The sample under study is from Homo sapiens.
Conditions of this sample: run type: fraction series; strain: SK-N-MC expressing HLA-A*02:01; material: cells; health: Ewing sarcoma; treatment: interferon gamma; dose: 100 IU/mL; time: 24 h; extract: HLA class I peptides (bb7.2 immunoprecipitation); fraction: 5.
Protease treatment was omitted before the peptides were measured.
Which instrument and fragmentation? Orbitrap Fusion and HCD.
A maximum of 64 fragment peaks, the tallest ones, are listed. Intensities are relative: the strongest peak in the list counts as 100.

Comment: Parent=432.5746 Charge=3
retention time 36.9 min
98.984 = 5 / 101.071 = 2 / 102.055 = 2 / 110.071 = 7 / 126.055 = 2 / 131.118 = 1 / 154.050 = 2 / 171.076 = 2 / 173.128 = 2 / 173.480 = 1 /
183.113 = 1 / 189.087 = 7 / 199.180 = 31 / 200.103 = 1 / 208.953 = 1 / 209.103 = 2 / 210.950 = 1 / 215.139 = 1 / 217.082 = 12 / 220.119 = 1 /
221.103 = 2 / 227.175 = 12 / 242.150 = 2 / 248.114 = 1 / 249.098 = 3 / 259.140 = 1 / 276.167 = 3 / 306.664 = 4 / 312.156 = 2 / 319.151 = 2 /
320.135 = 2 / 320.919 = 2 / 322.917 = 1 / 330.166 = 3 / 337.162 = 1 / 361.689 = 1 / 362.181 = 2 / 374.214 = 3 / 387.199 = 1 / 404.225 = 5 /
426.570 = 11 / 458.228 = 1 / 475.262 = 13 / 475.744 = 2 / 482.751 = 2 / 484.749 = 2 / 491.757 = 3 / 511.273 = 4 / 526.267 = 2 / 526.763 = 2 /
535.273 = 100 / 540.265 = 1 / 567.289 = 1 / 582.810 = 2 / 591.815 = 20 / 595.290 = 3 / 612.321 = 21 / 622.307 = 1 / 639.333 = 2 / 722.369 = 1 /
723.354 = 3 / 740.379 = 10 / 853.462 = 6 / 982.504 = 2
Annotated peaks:
m/z 276.17: y2
m/z 404.23: y3
m/z 475.26: y4
m/z 612.32: y5
m/z 306.66: y5++
m/z 740.38: y6
m/z 853.46: y7
m/z 982.50: y8
m/z 491.76: y8++
m/z 535.27: y9++
m/z 591.82: y10++
m/z 227.18: b2
m/z 102.06: y1-H2O
m/z 259.14: y2-NH3
m/z 387.20: y3-NH3
m/z 595.29: y5-NH3
m/z 722.37: y6-H2O
m/z 723.35: y6-NH3
m/z 361.69: y6-H2O++
m/z 362.18: y6-NH3++
m/z 482.75: y8-H2O++
m/z 526.27: y9-H2O++
m/z 526.76: y9-NH3++
m/z 582.81: y10-H2O++
m/z 199.18: a2
m/z 426.57: prec-H2O+++
m/z 189.09: int. SE-CO
m/z 200.10: int. AQ
m/z 209.10: int. HA
m/z 217.08: int. SE
m/z 242.15: int. LQ
m/z 312.16: int. LSE-H2O
m/z 330.17: int. LSE
m/z 337.16: int. QHA
m/z 458.23: int. SELQ
m/z 101.07: immonium Q
m/z 110.07: immonium H
Putative peptide: LLSELQHAQRT (confidence 0.99)
Formula: C55H94N18O18
Calculated mass: 1294.6993 Da
Error: +2.0 ppm
Share of listed intensity explained: 86%
Bond coverage: 9 of 10
From protein: Guanylate-binding protein 5 (GBP5, Q96PP8)
Protein positions: 566-576
Organism: Homo sapiens
Neutral mass: 1294.702 Da
Order taken from the database: R10-T11